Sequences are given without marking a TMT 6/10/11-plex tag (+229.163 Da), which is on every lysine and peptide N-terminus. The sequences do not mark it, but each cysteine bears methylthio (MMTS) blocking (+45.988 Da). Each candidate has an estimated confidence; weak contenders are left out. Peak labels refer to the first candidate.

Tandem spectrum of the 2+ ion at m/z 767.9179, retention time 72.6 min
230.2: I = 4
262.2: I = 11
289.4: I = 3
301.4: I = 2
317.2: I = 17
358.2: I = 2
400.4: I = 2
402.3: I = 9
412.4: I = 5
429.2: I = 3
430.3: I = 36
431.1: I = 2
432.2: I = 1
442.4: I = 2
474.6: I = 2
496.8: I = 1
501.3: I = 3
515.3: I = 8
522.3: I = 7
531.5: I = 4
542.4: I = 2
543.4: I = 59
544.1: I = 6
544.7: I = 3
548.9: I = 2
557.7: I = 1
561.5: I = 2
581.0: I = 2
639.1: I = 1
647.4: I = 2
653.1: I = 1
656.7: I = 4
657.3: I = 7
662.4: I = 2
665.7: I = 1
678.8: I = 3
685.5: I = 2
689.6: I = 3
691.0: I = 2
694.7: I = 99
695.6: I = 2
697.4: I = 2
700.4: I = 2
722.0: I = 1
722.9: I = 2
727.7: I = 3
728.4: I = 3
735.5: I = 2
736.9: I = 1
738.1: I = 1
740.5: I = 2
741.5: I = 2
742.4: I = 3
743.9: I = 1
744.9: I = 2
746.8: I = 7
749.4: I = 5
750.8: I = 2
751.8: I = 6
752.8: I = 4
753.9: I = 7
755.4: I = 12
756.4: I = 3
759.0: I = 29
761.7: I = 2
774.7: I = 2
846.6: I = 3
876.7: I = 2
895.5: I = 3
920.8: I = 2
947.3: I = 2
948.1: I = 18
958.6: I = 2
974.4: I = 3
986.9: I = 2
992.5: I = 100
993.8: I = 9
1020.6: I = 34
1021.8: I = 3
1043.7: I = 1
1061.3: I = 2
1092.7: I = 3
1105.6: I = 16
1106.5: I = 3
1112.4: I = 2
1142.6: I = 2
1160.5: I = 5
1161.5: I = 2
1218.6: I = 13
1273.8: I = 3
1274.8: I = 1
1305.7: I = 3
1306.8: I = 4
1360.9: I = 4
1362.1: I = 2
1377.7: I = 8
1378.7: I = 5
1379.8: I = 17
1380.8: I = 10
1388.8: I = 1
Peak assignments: 262.2 y2 +SR, 895.5 y8, 992.5 y9 +P, 1105.6 y10 +L, 1218.6 y11 +L, 317.2 b1 +S, 430.3 b2 +L, 543.4 b3 +L, 846.6 b6 +PGC, 1160.5 b9 +QSV, 1273.8 b10 +I, 1360.9 b11 +S, 412.4 b2-H2O, 289.4 a1, 402.3 a2, 515.3 a3, 759.0 p-H2O^2+, 431.1 b2 isotope, 1106.5 y10 isotope, 1161.5 b9 isotope, 1274.8 b10 isotope, 1362.1 b11 isotope
Peptide: SLLPGCQSVISR - 0.99
Modifications: only the fixed ones
Precursor mass error: +0.2 ppm
Bonds covered: 8 of 11
Species: Homo sapiens
Neutral mass: 1533.821 Da

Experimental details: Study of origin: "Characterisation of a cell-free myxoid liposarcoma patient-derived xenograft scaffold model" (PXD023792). The biological source of the sample is Homo sapiens. Sample conditions: material: decellularised tumour scaffold; clinical group: myxoid liposarcoma. The sample was digested using trypsin. MS2 spectra: CID, acquired on Orbitrap Fusion. MS2 resolution: low (0.5 m/z tolerance).